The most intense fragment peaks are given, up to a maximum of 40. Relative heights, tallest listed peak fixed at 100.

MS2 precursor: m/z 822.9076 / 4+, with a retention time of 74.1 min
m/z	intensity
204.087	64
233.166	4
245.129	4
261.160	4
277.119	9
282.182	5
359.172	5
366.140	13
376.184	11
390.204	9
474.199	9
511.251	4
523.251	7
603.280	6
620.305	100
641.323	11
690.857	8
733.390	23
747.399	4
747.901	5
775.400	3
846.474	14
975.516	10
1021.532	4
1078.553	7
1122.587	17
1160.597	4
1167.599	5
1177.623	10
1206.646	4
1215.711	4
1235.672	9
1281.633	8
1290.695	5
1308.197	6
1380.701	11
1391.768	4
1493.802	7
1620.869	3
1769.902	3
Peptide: APIPEGNITQGVIFELLPFNDK carrying about 876 Da of N-glycan of unsettled composition
Certainty: probable
Measured neutral mass: 3287.601 Da
Assigned peaks:
* 204.087 = HexNAc
* 233.166 = internal-IF-CO
* 245.129 = internal-PF
* 261.160 = internal-IF
* 277.119 = internal-FE
* 282.182 = b3+
* 359.172 = internal-PFN
* 366.140 = HexHexNAc
* 376.184 = y3+
* 390.204 = internal-IFE
* 474.199 = internal-PFND
* 511.251 = internal-PEGNI
* 523.251 = y4+
* 603.280 = y5-NH3+
* 620.305 = y5+
* 733.390 = y6+
* 775.400 = b8-NH3+
* 846.474 = y7+
* 975.516 = y8+
* 1021.532 = b10+
* 1078.553 = b11+
* 1122.587 = y9+
* 1160.597 = b12-NH3+
* 1177.623 = b12+
* 1206.646 = Y0++
* 1235.672 = y10+
* 1308.197 = Y1++
* 1391.768 = y12+
* 1620.869 = y14+

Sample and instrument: Source organism: Galleria mellonella. The study asks whether wax worm (Galleria mellonella larva) saliva and its enzymes oxidize and depolymerize polyethylene. Saliva proteins were profiled by shotgun proteomics, and fractions from size exclusion and ion exchange chromatography were analysed to narrow down candidate oxidases. The peptides result from digestion with trypsin. Instrument used: Q Exactive HF.